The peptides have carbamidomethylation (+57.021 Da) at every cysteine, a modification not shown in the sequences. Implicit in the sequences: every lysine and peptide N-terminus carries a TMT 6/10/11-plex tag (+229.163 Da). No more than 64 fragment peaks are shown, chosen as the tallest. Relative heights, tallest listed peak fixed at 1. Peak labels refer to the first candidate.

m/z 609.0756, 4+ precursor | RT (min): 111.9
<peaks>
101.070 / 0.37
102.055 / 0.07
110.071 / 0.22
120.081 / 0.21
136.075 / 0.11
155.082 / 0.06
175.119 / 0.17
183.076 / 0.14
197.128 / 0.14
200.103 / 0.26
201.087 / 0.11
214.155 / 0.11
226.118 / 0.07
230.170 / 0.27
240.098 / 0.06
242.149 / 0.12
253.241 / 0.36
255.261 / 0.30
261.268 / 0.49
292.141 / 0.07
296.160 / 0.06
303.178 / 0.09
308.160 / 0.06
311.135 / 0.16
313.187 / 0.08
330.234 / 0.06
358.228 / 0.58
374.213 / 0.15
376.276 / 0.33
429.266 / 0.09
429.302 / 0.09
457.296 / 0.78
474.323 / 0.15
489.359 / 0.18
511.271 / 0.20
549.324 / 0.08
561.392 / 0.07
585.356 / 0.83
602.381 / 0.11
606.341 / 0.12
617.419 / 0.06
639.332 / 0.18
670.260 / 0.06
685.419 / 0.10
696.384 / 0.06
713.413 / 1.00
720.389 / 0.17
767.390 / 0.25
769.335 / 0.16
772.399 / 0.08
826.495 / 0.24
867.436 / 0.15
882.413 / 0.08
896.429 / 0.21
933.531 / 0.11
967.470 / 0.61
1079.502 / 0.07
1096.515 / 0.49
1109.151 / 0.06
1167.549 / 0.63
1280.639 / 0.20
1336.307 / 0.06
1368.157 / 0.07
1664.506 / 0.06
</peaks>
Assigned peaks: 175.119 is y1 +R | 303.178 is y2 +Q | 374.213 is y3 +A | 511.271 is y4 +H | 639.332 is y5 +Q | 767.390 is y6 +Q | 896.429 is y7 +E | 967.470 is y8 +A | 1096.515 is y9 +E | 1167.549 is y10 +A | 1280.639 is y11 +L | 358.228 is b1 +Q | 457.296 is b2 +V | 585.356 is b3 +Q | 713.413 is b4 +Q | 826.495 is b5 +L | 696.384 is b4-NH3 | 330.234 is a1 | 429.302 is a2 | 685.419 is a4 | 183.076 is internal-AE-H2O | 200.103 is internal-QA | 201.087 is internal-AE | 214.155 is internal-QL-CO | 242.149 is internal-QL | 313.187 is internal-LQA | 101.070 is Imm-Q | 102.055 is Imm-E | 110.071 is Imm-H | 230.170 is cleaved tag
What it could be:
1. QVQQLQAQLAEAEQQHAQR (prob. 0.99)
Elemental formula: C99[13C]4H170N33[15N]O34
Error: +0.4 ppm
Taxon: Mytilus galloprovincialis
Precursor neutral mass: 2432.273 Da
Order not fixed by the main ion series: Q6-Q8

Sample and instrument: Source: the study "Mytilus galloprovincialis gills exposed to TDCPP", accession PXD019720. The sample was sourced from Mytilus galloprovincialis. Experimental condition: run type: fraction series; material: gills; mixed conditions: control, solvent control (acetone) and TDCPP 10 µg/L at 7 and 28 days; extract: high pH reversed-phase peptide fraction; fraction: fraction 4. The protease used was trypsin. Mass spectrometer used: LTQ Orbitrap Elite.